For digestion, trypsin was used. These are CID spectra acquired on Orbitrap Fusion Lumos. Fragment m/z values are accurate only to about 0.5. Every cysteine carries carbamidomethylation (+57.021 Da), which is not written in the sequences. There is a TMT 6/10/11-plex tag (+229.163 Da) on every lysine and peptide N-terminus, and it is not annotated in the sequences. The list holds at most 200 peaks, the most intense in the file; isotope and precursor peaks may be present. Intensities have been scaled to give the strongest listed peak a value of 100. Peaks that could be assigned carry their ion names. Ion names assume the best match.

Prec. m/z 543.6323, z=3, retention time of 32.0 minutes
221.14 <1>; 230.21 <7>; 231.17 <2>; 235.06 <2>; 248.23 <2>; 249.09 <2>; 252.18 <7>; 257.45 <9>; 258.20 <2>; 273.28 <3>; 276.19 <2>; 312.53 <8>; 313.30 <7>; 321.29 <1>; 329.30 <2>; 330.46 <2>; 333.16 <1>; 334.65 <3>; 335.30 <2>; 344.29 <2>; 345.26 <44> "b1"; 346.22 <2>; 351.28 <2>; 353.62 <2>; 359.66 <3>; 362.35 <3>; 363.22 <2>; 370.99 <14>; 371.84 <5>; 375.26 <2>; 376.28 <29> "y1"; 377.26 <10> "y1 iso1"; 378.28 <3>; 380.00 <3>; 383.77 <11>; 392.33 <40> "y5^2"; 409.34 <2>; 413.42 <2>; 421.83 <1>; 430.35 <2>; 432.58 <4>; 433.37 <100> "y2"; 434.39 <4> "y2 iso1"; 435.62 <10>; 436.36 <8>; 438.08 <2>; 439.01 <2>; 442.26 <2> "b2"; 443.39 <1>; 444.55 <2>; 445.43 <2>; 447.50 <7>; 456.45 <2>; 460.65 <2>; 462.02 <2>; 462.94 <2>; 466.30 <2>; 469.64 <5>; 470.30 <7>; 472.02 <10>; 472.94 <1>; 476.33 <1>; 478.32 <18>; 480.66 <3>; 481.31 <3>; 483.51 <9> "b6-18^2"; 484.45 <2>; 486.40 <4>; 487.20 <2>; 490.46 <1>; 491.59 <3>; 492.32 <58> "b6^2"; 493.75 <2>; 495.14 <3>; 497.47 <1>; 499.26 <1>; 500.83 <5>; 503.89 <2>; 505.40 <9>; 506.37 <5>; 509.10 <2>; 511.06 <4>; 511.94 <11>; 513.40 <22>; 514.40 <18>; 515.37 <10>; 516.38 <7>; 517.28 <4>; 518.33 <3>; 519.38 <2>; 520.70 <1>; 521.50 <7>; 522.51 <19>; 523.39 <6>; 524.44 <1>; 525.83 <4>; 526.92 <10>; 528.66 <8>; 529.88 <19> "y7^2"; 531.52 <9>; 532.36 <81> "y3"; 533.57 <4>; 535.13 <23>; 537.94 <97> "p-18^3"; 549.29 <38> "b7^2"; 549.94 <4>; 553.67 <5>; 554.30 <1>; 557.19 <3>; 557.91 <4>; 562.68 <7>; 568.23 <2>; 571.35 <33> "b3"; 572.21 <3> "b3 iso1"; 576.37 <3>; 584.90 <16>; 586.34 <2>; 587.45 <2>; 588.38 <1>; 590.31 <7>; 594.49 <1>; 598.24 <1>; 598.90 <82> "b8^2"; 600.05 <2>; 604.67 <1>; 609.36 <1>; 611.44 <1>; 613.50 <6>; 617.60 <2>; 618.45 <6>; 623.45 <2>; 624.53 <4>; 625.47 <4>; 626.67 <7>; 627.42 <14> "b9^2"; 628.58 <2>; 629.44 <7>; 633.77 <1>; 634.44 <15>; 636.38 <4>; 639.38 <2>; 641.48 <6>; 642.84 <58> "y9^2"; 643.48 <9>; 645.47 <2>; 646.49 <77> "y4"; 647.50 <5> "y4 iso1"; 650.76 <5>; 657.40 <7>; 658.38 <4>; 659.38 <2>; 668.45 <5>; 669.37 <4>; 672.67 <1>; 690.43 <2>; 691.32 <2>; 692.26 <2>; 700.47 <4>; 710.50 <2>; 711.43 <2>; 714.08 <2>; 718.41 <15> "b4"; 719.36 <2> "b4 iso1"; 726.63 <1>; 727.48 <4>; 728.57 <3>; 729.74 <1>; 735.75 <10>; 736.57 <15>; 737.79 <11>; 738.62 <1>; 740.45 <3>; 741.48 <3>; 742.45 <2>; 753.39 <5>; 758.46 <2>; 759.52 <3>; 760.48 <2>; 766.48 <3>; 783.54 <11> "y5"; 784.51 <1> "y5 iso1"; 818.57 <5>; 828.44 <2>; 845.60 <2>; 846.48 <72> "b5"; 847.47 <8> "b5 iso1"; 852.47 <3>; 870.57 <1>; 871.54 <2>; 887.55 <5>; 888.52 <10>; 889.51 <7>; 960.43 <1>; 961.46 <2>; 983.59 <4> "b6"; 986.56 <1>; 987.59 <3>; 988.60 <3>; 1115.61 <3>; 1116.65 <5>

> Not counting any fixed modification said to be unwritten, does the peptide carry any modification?
No modification to report.

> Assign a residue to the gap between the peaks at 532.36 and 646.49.
The gap comes to 114.13. The residue that fits is asparagine (N), residue mass 114.04.

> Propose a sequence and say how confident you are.
DPEFQHNVGK
P(correct): 99%

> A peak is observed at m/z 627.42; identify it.
mz=627.42; ion=b9^2; description=the first 9 residues (DPEFQHNVG), charge 2+

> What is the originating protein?
Nuclear protein MDM1 (MDM1, Q8TC05), residues 651 to 660.